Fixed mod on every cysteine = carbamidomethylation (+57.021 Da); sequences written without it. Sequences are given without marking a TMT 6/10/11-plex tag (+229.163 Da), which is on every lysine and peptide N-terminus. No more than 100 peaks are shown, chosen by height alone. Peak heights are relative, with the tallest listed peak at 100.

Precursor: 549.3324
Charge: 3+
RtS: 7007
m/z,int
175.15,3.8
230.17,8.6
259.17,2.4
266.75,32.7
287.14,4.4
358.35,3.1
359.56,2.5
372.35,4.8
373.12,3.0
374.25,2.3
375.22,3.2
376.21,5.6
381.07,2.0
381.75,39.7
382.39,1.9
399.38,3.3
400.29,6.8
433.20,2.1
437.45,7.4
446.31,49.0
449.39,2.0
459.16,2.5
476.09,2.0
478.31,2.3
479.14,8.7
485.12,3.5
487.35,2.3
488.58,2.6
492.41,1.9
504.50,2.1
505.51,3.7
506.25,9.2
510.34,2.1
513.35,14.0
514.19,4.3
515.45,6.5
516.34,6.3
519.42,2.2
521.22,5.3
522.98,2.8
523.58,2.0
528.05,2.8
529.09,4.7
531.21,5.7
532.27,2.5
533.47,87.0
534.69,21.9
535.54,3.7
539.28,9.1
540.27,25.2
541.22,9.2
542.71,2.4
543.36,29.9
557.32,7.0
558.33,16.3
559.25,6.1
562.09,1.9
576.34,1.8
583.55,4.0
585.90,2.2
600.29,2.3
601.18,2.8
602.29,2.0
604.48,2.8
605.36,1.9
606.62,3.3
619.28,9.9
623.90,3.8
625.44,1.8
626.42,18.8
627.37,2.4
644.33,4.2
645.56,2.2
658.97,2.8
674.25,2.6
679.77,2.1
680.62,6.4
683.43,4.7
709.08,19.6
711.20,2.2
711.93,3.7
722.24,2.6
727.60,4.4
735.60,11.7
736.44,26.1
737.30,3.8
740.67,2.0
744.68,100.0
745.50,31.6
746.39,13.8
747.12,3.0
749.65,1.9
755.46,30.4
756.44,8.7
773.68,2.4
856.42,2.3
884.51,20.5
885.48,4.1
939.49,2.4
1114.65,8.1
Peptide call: GLLIEETEKR [99%]
Molecular formula: C67[13C]8H130N16[15N]2O22 | Precursor mass error: -3.8 ppm | Bond coverage: 8 of 9 | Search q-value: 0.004 | Measured neutral mass: 1644.975 Da
Peak assignments:
175.15: y1
266.75: y2^2+
381.75: y4^2+
446.31: y5^2+
623.90: y8^2+
287.14: b1
400.29: b2
513.35: b3
626.42: b4
755.46: b5
884.51: b6
1114.65: b8
736.44: b9^2+
259.17: a1
543.36: precursor-18^3+
514.19: b3 M+1
627.37: b4 M+1
756.44: b5 M+1
885.48: b6 M+1

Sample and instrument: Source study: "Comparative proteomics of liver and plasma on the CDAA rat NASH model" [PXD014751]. The sample is from Rattus norvegicus. Sample conditions: strain: Han Wistar (RjHan:WI); time: 12 weeks on diet; diet: CDAA and CSAA animals mixed in one TMT plex. The enzyme used for digestion was trypsin. Acquisition details: instrument Orbitrap Fusion Lumos, fragmentation CID. Fragment tolerance: 0.5 m/z.